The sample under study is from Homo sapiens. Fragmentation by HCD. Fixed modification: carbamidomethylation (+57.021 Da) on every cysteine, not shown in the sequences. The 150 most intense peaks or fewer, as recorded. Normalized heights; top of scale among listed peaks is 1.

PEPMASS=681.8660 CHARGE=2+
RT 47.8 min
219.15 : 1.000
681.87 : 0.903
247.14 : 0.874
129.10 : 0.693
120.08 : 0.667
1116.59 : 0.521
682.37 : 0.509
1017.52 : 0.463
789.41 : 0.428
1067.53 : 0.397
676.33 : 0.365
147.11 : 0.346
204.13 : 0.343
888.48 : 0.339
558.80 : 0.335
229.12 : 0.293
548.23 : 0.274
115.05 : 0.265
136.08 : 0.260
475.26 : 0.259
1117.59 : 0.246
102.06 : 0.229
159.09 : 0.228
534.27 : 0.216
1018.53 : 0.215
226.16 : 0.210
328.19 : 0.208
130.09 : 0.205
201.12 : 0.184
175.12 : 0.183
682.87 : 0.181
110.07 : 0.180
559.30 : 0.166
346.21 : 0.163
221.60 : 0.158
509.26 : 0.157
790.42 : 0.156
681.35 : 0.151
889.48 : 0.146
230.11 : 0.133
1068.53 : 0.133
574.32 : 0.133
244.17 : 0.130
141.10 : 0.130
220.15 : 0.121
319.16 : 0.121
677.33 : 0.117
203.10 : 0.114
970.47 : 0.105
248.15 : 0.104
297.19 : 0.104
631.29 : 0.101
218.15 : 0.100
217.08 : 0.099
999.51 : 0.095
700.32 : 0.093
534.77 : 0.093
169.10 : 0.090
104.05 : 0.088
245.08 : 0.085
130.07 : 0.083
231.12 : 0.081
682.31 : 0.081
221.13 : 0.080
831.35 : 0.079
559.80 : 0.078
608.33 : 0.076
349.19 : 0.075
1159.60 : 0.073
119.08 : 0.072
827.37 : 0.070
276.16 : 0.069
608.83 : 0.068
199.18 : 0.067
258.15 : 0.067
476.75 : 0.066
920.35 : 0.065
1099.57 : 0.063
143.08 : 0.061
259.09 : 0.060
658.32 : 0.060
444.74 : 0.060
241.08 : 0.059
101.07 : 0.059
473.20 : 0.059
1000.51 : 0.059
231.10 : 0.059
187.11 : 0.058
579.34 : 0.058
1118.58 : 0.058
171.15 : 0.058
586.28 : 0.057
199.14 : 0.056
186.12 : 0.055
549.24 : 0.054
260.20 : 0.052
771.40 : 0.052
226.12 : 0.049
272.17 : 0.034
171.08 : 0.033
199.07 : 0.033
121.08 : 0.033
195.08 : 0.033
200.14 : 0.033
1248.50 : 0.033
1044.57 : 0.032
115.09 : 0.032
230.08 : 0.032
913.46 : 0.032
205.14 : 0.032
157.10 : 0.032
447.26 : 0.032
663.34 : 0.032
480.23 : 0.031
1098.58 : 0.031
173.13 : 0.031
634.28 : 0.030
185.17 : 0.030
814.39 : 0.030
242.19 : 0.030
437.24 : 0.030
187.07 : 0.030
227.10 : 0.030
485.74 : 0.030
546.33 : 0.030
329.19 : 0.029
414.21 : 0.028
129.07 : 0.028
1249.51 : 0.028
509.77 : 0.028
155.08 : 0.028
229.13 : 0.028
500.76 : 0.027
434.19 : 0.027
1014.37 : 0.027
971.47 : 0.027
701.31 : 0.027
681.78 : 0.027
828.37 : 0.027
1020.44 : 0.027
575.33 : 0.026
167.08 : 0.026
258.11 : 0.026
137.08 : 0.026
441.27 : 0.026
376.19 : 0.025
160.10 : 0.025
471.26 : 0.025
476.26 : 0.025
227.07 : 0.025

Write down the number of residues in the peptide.
Its length is 12 residues.

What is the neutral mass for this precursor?
1361.717 Da. Working: subtract the proton mass 1.00728 from the m/z, then multiply by 2.

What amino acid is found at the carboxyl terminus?
K, that is, lysine.

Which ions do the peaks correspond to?
147.11 → y1
204.13 → y2
319.16 → y3
434.19 → y4
548.23 → y5
676.33 → y6
789.41 → y7
888.48 → y8
444.74 → y8^2
1017.52 → y9
509.26 → y9^2
1116.59 → y10
558.80 → y10^2
608.33 → y11^2
247.14 → b2
346.21 → b3
475.26 → b4
574.32 → b5
1044.57 → b9
1159.60 → b10
129.10 → y1-H2O
130.09 → y1-NH3
186.12 → y2-H2O
187.11 → y2-NH3
658.32 → y6-H2O
771.40 → y7-H2O
999.51 → y9-H2O
1098.58 → y10-H2O
1099.57 → y10-NH3
229.13 → b2-H2O
219.15 → a2
447.26 → a4
546.33 → a5
681.87 → prec^2
171.15 → int VV-CO
199.14 → int VV
201.12 → int VE-CO
229.12 → int VE
230.08 → int ND
242.19 → int IK
328.19 → int VVE
441.27 → int VEVI
471.26 → int IKND
473.20 → int KNDD
102.06 → Imm-E
120.08 → Imm-F
121.08 → Imm-F 13C
205.14 → y2 13C
220.15 → a2 13C
248.15 → b2 13C
329.19 → int VVE 13C
476.26 → b4 13C
509.77 → y9^2 13C
549.24 → y5 13C
559.30 → y10^2 13C
559.80 → y10^2 13C2
575.33 → b5 13C
608.83 → y11^2 13C
677.33 → y6 13C
682.37 → prec^2 13C
682.87 → prec^2 13C2
790.42 → y7 13C
889.48 → y8 13C
1000.51 → y9-H2O 13C
1018.53 → y9 13C
1117.59 → y10 13C

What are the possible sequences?
FVVEVIKNDDGK, probability 99%

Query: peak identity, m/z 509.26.
m/z 509.26, ion y9^2, the last 9 residues (EVIKNDDGK), charge 2+.

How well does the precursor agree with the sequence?
With a calculated m/z of 681.8668, the error comes to -1.2 ppm.